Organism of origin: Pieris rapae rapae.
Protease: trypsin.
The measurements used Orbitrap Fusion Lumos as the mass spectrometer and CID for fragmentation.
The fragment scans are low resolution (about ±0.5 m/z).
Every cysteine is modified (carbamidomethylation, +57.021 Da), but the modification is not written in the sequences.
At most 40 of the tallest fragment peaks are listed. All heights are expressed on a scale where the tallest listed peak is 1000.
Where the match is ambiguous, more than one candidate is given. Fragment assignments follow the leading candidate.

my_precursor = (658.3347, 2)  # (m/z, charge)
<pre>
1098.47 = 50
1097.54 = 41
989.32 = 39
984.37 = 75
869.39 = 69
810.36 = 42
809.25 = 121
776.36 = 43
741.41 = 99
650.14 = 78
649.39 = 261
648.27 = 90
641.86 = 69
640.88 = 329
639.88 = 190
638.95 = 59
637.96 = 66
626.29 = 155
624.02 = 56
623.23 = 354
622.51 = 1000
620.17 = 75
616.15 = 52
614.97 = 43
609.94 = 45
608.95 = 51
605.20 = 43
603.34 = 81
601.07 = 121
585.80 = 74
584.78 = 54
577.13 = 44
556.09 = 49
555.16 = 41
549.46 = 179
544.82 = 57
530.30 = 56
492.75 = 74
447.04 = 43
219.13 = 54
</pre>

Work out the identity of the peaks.
b2	219.13
b4	447.04
y9(2+)	492.75
y10(2+)	549.46
y5	555.16
y11(2+)	584.78
y6	626.29
precursor-H2O(2+)	649.39
y7	741.41
y8	869.39
y9	984.37
y10	1097.54
b10	1098.47

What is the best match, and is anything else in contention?
FALDQDASLHAK
Match probability: 99%
Other contenders: -

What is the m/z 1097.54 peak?
m/z 1097.54 is labelled y10, which refers to the last 10 residues (LDQDASLHAK), charge 1+.